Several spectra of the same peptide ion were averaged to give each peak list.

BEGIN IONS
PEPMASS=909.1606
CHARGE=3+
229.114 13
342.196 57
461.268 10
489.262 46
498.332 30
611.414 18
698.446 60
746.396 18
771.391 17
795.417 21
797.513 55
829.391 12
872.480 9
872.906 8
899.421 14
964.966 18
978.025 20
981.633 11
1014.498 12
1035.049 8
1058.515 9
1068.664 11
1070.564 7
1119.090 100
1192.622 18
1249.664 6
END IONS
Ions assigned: 498.33: y4, 611.41: y5, 698.45: y6, 797.51: y7, 981.63: y9, 1068.66: y10, 872.48: y17++, 978.03: y19++, 1035.05: y20++, 1070.56: y21++, 1119.09: y22++, 1192.62: y23++, 795.42: y23+++, 229.11: b2, 342.20: b3, 489.26: b4, 771.39: b7, 829.39: b16++, 872.91: b17++, 964.97: b19++, 1014.50: b20++, 899.42: b18-H2O++, 461.27: a4
Putative IDs:
* DLLFPANPNPSHDPAASALVSLPLLR (confident)
Molecular formula: C124H197N33O36; Calculated monoisotopic mass: 2724.4599 Da; Bonds covered: 13 of 25

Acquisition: This sample is of Zea mays origin. The experiment used CID for fragmentation.